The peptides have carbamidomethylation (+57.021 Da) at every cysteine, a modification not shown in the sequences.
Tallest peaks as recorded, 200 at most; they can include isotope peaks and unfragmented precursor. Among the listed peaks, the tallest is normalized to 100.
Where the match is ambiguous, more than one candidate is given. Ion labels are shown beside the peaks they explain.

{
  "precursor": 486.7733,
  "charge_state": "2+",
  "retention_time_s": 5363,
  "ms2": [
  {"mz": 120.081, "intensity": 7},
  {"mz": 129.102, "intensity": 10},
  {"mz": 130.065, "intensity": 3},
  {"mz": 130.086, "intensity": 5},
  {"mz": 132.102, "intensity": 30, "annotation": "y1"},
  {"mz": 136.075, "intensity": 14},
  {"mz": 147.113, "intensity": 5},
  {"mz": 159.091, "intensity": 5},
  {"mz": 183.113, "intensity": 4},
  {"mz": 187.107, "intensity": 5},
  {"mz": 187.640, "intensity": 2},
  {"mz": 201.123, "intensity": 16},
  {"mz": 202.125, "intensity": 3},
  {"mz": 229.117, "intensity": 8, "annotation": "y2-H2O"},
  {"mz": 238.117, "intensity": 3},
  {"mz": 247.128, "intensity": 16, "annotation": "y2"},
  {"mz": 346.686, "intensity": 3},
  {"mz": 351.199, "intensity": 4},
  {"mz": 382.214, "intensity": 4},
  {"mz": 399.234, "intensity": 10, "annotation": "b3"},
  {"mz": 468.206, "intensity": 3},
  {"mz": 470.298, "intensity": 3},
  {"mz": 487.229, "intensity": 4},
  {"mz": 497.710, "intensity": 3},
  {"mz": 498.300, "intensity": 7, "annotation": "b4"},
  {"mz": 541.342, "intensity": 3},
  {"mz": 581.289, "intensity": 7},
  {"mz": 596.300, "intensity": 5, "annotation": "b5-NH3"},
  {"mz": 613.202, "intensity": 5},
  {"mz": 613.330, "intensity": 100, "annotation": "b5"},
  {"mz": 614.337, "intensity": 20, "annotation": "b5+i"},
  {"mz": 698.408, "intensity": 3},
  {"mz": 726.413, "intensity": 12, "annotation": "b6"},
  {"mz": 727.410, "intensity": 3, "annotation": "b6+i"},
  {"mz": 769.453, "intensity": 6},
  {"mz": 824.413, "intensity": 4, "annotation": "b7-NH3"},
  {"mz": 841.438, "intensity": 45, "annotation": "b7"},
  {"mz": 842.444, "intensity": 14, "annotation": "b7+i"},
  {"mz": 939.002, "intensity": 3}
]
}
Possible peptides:
#1 RLEVDIDI, 99%
Modifications: none
Chemical formula: C42H73N11O15
From protein: Fibrinogen alpha chain (FGA, P02671)
Protein's organism: Homo sapiens
Observed mass: 971.532 Da

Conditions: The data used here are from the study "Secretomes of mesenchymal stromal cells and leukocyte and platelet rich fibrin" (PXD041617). The material is from Homo sapiens. The sample: material: L-PRF conditioned medium; extract: conditioned medium, 3 kDa ultrafiltration. Proteolytic enzyme: trypsin. Setup: LTQ Orbitrap Elite, HCD.